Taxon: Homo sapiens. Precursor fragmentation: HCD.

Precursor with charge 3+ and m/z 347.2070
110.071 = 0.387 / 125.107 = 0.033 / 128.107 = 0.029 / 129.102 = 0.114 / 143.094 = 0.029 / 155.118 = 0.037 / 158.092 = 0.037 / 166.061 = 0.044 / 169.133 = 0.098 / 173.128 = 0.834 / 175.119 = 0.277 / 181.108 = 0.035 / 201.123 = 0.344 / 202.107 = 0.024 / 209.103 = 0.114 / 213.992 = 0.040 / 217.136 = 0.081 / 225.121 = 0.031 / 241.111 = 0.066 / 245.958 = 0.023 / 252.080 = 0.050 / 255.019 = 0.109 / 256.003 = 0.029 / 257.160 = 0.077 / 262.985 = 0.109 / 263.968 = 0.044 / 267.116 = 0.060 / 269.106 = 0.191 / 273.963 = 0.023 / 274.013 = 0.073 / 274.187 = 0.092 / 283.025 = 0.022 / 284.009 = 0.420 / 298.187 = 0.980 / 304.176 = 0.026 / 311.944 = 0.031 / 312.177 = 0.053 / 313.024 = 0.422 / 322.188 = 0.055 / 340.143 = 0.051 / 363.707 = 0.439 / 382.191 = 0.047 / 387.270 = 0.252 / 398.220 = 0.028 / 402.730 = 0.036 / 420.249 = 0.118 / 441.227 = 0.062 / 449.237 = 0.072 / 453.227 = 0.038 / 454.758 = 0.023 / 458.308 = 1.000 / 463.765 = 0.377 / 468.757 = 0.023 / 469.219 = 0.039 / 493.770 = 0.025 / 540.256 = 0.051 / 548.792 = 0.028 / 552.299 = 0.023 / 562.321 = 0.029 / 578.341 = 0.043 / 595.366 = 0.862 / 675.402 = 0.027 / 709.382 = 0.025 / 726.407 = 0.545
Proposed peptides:
- LSLMHAIVR: confident, 99%
Modifications: none
Intensity explained: 75%
Backbone bonds with an ion: 8 of 8
Organism: Homo sapiens
Precursor neutral mass: 1038.599 Da
Fragment assignments: y(1) at 175.119 | y(2) at 274.187 | y(3) at 387.270 | y(4) at 458.308 | y(5) at 595.366 | y(5)²⁺ at 298.187 | y(6) at 726.407 | y(6)²⁺ at 363.707 | y(7)²⁺ at 420.249 | y(8)²⁺ at 463.765 | b(2) at 201.123 | y(1)-NH3 at 158.092 | y(2)-NH3 at 257.160 | y(5)-NH3 at 578.341 | y(6)-NH3 at 709.382 | y(8)-H2O²⁺ at 454.758 | a(2) at 173.128 | int HA-CO at 181.108 | int HA at 209.103 | int MH-CO at 241.111 | int MH at 269.106 | int HAI at 322.188 | int MHA at 340.143 | int LMH at 382.191 | int LMHA at 453.227 | int SLMH at 469.219 | H immonium at 110.071